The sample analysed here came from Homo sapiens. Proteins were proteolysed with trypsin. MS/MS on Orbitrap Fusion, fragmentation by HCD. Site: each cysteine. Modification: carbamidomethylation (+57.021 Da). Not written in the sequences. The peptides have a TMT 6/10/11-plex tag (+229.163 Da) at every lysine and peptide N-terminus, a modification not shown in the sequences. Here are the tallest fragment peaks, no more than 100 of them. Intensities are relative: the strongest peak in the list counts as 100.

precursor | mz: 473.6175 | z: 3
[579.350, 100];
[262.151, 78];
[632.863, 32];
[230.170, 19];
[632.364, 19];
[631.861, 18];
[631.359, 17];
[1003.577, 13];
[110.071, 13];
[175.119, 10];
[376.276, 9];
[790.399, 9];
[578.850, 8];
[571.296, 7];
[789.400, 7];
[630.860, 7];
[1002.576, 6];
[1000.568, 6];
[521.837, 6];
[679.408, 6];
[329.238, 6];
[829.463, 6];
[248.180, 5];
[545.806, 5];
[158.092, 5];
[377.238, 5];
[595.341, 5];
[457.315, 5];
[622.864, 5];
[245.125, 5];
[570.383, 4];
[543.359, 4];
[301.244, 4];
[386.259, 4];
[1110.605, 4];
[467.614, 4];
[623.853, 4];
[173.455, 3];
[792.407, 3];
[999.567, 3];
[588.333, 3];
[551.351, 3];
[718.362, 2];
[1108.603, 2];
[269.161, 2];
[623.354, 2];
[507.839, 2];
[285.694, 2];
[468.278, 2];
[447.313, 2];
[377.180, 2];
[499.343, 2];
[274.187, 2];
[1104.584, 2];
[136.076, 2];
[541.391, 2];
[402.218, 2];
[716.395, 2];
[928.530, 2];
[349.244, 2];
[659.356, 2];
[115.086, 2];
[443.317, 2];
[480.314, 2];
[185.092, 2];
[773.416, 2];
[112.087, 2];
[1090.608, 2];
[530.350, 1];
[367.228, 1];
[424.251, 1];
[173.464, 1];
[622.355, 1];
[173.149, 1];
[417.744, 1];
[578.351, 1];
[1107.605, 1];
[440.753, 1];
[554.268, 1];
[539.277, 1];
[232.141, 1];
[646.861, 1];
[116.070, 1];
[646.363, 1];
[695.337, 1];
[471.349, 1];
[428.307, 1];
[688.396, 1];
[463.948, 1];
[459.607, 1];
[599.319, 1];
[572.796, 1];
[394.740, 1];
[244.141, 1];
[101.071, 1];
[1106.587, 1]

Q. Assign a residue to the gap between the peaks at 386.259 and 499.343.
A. Delta = 113.084; match: leucine or isoleucine (L/I) (residue mass 113.084).

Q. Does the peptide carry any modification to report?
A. No.

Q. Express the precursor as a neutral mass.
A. A neutral mass of 1417.831 Da follows from (m/z − 1.00728) × 3.

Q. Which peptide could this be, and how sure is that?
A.
1. VGLGKEDSR - 99%

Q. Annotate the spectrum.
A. 112.087: immonium R-NH3 | 158.092: y1-NH3 | 175.119: y1 | 230.170: tag ion | 244.141: y2-H2O | 245.125: y2-NH3 | 262.151: y2 | 301.244: a1 | 329.238: b1 | 377.180: y3 | 386.259: b2 | 457.315: b5++ | 467.614: parent-H2O+++ | 471.349: a3 | 499.343: b3 | 521.837: b6++ | 545.806: y8++ | 579.350: b7++ | 622.864: b8++ | 659.356: internal-GKED | 1090.608: y8